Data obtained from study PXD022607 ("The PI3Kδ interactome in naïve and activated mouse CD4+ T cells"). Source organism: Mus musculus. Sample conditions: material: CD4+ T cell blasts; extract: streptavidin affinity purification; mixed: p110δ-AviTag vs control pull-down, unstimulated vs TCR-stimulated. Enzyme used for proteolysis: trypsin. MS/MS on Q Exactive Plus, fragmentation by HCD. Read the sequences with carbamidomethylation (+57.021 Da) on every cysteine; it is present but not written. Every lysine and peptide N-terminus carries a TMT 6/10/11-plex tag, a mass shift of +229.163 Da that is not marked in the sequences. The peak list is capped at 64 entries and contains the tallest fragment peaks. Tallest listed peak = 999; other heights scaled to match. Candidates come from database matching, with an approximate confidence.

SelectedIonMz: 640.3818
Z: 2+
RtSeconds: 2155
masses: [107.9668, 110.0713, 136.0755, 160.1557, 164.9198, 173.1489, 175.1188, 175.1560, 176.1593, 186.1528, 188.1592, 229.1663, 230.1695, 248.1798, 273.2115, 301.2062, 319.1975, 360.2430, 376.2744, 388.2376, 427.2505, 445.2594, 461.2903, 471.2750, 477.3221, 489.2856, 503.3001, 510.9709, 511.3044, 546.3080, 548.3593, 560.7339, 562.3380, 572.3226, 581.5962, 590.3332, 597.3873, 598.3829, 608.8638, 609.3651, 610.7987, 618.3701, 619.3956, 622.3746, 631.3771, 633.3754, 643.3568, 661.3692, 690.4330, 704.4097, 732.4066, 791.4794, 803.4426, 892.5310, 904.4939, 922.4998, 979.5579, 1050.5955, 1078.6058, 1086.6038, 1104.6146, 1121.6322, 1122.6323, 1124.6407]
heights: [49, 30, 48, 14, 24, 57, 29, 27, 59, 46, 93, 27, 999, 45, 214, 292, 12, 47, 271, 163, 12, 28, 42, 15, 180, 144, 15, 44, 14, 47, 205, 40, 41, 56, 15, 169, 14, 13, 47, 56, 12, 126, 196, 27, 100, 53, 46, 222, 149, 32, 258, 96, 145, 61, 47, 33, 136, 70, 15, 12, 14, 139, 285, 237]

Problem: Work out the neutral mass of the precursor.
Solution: 1278.749 Da, which is the difference m/z − 1.00728 multiplied by 2.

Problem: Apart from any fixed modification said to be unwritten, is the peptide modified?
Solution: No, there is none to report.

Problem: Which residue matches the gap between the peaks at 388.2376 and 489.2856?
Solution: The difference is 101.0480, which corresponds to threonine (T), residue mass 101.0477.

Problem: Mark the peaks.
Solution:
376.2744: y1 +K
477.3221: y2 +T
548.3593: y3 +A
619.3956: y4 +A
690.4330: y5 +A
791.4794: y6 +T
892.5310: y7 +T
979.5579: y8 +S
301.2062: b1 +A
388.2376: b2 +S
489.2856: b3 +T
590.3332: b4 +T
661.3692: b5 +A
732.4066: b6 +A
803.4426: b7 +A
904.4939: b8 +T
471.2750: b3-18
572.3226: b4-18
643.3568: b5-18
273.2115: a1
360.2430: a2
461.2903: a3
562.3380: a4
633.3754: a5
704.4097: a6
631.3771: p-18^2
230.1695: whole tag

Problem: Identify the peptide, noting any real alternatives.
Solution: ASTTAAATK [high]

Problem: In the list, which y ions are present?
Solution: y1, y2, y3, y4, y5, y6, y7 and y8.

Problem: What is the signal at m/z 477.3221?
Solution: The ion y2 accounts for m/z 477.3221: the last 2 residues (TK), charge 1+.

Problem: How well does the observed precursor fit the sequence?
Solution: m/z (calc) = 640.3847; error = -4.6 ppm.